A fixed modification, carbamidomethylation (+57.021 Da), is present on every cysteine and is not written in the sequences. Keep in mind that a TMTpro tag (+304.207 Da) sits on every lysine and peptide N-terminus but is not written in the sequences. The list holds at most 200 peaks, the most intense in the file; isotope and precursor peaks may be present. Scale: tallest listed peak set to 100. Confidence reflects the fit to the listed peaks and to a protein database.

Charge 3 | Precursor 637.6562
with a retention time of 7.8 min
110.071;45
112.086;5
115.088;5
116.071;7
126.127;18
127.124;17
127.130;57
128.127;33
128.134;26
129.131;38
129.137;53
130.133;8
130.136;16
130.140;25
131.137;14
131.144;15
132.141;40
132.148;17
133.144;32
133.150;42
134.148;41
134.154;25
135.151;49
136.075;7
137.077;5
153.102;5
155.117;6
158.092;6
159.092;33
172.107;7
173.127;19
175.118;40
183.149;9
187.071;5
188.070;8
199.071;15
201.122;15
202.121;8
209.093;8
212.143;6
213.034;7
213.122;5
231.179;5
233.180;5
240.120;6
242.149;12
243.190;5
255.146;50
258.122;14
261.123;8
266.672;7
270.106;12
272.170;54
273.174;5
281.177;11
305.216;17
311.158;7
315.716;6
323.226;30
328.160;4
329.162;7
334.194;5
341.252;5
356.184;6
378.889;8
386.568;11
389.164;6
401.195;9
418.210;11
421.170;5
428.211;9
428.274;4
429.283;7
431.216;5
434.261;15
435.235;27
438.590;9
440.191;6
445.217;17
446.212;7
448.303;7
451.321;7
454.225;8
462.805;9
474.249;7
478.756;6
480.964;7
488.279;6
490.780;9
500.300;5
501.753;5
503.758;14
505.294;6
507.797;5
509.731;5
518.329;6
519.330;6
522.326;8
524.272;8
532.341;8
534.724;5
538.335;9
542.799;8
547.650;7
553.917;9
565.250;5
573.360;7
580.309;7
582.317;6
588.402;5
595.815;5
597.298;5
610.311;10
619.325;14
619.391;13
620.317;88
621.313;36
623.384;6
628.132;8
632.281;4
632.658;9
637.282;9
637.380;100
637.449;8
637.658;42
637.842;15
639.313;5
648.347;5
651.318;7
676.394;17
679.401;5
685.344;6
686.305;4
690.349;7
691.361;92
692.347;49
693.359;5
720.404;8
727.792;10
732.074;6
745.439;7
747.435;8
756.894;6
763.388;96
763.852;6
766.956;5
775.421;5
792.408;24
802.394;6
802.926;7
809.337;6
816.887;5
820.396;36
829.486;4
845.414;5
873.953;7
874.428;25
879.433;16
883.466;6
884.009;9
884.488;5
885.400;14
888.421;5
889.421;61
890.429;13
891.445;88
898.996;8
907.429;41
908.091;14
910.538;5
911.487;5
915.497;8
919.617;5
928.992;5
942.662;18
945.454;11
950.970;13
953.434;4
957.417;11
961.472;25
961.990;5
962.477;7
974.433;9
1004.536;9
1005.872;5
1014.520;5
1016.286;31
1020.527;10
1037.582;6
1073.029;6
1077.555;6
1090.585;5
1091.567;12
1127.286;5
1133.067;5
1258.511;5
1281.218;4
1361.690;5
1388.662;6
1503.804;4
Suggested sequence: EADAESLQAAWYPR [very strong, 99%]
Mods: only the fixed ones | Molecular formula: C79[13C]7H128N20[15N]2O27 | Monoisotopic mass: 1909.9495 Da | Error: -1.4 ppm | Share of listed intensity explained: 58% | Cleavages seen: 13 of 13 | Protein match: 8-oxo-dGDP phosphatase NUDT18 (NUDT18, Q6ZVK8) | Residues the ladder does not order: none
Annotated peaks: imm R-NH3 at 112.086 | tag reporter at 126.127 | tag reporter at 127.124 | tag reporter at 127.130 | tag reporter at 128.127 | tag reporter at 128.134 | tag reporter at 129.131 | tag reporter at 129.137 | tag reporter at 130.133 | tag reporter at 130.136 | tag reporter at 130.140 | tag reporter at 131.137 | tag reporter at 131.144 | tag reporter at 132.141 | tag reporter at 132.148 | tag reporter at 133.144 | tag reporter at 133.150 | tag reporter at 134.148 | tag reporter at 134.154 | tag reporter at 135.151 | imm Y at 136.075 | y1-NH3 at 158.092 | imm W at 159.092 | int(SL-CO) at 173.127 | y1 at 175.118 | int(AD) at 187.071 | int(SL) at 201.122 | int(LQ) at 242.149 | y2-NH3 at 255.146 | int(AW) at 258.122 | int(YP) at 261.123 | y2 at 272.170 | y2 isotope at 273.174 | tag ion at 305.216 | y4^2 at 311.158 | int(AAW) at 329.162 | y3-NH3 at 418.210 | y11^3 at 431.216 | b1 at 434.261 | y3 at 435.235 | b2 at 505.294 | b3 at 620.317 | y4 at 621.313 | precursor^3 at 637.658 | b4 at 691.361 | y5 at 692.347 | y6 at 763.388 | a5 at 792.408 | b5-H2O at 802.394 | b5 at 820.396 | y7-NH3 at 874.428 | a6 at 879.433 | b6-H2O at 889.421 | b6-H2O isotope at 890.429 | y7 at 891.445 | b6 at 907.429 | y8 at 1004.536 | b7 at 1020.527 | y9 at 1091.567 | y12-H2O at 1388.662

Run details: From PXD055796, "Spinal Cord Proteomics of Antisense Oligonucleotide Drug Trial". Biological source: Homo sapiens. Digestion enzyme: trypsin. The fragmentation method was HCD, and the measurements were made on Orbitrap Astral.